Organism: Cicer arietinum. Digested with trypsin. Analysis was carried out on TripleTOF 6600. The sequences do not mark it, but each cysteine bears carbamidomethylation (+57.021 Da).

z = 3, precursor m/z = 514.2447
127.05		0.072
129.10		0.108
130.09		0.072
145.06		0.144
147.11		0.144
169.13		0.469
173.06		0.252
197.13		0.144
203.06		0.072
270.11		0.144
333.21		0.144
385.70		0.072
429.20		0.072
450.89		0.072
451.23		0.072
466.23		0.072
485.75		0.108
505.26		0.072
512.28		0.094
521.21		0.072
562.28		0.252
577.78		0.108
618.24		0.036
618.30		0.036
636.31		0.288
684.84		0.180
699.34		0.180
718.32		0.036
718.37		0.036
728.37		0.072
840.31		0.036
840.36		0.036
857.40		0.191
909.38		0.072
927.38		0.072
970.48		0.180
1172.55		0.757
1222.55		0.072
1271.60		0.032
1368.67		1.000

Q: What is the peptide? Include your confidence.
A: GDPVSDISAHGGDSVK
Confidence: 99%

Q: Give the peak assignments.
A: 147.11 is y_1 | 333.21 is y_3 | 505.26 is y_5 | 562.28 is y_6 | 699.34 is y_7 | 385.70 is y_8++ | 857.40 is y_9 | 429.20 is y_9++ | 970.48 is y_10 | 485.75 is y_10++ | 1172.55 is y_12 | 1271.60 is y_13 | 636.31 is y_13++ | 1368.67 is y_14 | 684.84 is y_14++ | 173.06 is b_2 | 270.11 is b_3 | 129.10 is y_1-H2O | 577.78 is y_12-H2O++ | 145.06 is a_2 | 203.06 is SD internal

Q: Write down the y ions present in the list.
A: y1, y3, y5, y6, y7, y8, y9, y10, y12, y13 and y14.